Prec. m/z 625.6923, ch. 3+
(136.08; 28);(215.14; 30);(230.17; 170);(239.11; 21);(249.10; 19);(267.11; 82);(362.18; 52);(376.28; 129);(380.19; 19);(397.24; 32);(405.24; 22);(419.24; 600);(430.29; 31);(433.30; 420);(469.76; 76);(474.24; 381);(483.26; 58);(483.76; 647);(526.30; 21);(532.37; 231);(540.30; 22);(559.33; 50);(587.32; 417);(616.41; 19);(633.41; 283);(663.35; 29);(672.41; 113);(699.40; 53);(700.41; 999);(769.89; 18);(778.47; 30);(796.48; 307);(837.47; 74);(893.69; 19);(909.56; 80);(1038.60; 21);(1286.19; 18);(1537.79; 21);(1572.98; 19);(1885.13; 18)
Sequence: [TMT6plex]-EDLIHEIYTVGK[TMT6plex], probability 0.99
Intensity explained: 92%
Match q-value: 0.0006
From protein: Large ribosomal subunit protein uL30 (RPL7, P18124)
Protein's organism: Homo sapiens
Neutral mass: 1874.055 Da
Termini: one end was not made by the enzyme
Annotation: 136.08 Y immonium; 230.17 tag ion; 239.11 internal HE-CO; 249.10 internal HE-H2O; 267.11 internal HE; 362.18 internal IHE-H2O; 376.28 y1+; 380.19 internal IHE; 419.24 b5++; 433.30 y2+; 474.24 b2+; 483.76 b6++; 532.37 y3+; 540.30 b7++; 559.33 a3+; 587.32 b3+; 633.41 y4+; 663.35 b9-H2O++; 672.41 a4+; 700.41 b4+; 778.47 y5-H2O+; 796.48 y5+; 837.47 b5+; 909.56 y6+; 1038.60 y7+

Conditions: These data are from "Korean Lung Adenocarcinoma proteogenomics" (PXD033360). Species of origin: Homo sapiens. Sample conditions: material: lung tissue; clinical group: never-smoker lung adenocarcinoma without EGFR or ALK alteration; extract: tryptic peptides, high-pH reversed-phase fraction, global proteome; fraction: 12. The digest was prepared with trypsin. Mass spectrometer: Q Exactive. Fragmentation method: HCD.